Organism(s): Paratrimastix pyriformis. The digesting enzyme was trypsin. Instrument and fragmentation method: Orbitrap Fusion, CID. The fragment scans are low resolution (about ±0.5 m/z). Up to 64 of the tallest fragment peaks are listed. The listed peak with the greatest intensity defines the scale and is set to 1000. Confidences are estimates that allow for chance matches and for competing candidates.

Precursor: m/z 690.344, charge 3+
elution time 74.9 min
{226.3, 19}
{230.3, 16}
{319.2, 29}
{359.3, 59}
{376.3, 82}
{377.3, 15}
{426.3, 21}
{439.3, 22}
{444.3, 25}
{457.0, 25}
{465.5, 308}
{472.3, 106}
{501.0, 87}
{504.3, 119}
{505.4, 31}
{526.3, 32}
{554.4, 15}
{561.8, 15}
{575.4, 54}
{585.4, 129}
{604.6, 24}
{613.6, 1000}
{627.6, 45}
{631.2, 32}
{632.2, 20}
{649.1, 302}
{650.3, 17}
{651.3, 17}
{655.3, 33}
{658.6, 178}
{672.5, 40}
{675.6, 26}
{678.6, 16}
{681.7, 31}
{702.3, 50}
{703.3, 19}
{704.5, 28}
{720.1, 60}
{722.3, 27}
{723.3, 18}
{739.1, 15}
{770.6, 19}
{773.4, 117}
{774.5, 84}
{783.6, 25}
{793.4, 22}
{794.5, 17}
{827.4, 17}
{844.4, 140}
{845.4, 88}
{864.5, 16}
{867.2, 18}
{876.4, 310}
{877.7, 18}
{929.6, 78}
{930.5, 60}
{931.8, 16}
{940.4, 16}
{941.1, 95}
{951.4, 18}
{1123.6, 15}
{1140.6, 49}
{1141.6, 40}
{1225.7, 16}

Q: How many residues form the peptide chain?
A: It contains 17 residues.

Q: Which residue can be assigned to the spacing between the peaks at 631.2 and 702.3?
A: The match is alanine (A): gap 71.1, residue mass 71.0.

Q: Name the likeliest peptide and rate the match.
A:
* [Acetyl]-M[Oxidation]EPNTAAAPQAPQEAQK[TMT6plex] 0.99

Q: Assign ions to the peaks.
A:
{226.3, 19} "?"
{230.3, 16} "?"
{319.2, 29} "b2"
{359.3, 59} "y1-NH3"
{376.3, 82} "y1"
{377.3, 15} "y1 isotope"
{426.3, 21} "?"
{439.3, 22} "?"
{444.3, 25} "?"
{457.0, 25} "?"
{465.5, 308} "y6^2+"
{472.3, 106} "?"
{501.0, 87} "y7^2+"
{504.3, 119} "y2"
{505.4, 31} "y2 isotope"
{526.3, 32} "b10-H2O^2+"
{554.4, 15} "?"
{561.8, 15} "?"
{575.4, 54} "y3"
{585.4, 129} "?"
{604.6, 24} "?"
{613.6, 1000} "y9^2+"
{627.6, 45} "?"
{631.2, 32} "b5"
{632.2, 20} "?"
{649.1, 302} "y10^2+"
{650.3, 17} "?"
{651.3, 17} "?"
{655.3, 33} "?"
{658.6, 178} "?"
{672.5, 40} "?"
{675.6, 26} "y11-H2O^2+"
{678.6, 16} "?"
{681.7, 31} "?"
{702.3, 50} "b6"
{703.3, 19} "b6 isotope"
{704.5, 28} "y4"
{720.1, 60} "y12^2+"
{722.3, 27} "?"
{723.3, 18} "?"
{739.1, 15} "?"
{770.6, 19} "?"
{773.4, 117} "b7"
{774.5, 84} "?"
{783.6, 25} "?"
{793.4, 22} "?"
{794.5, 17} "?"
{827.4, 17} "?"
{844.4, 140} "b8"
{845.4, 88} "b8 isotope"
{864.5, 16} "?"
{867.2, 18} "?"
{876.4, 310} "y15^2+"
{877.7, 18} "?"
{929.6, 78} "y6"
{930.5, 60} "?"
{931.8, 16} "?"
{940.4, 16} "?"
{941.1, 95} "?"
{951.4, 18} "?"
{1123.6, 15} "?"
{1140.6, 49} "b11"
{1141.6, 40} "b11 isotope"
{1225.7, 16} "y9"

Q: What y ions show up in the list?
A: y1, y2, y3, y4, y6, y7, y9, y10, y12 and y15.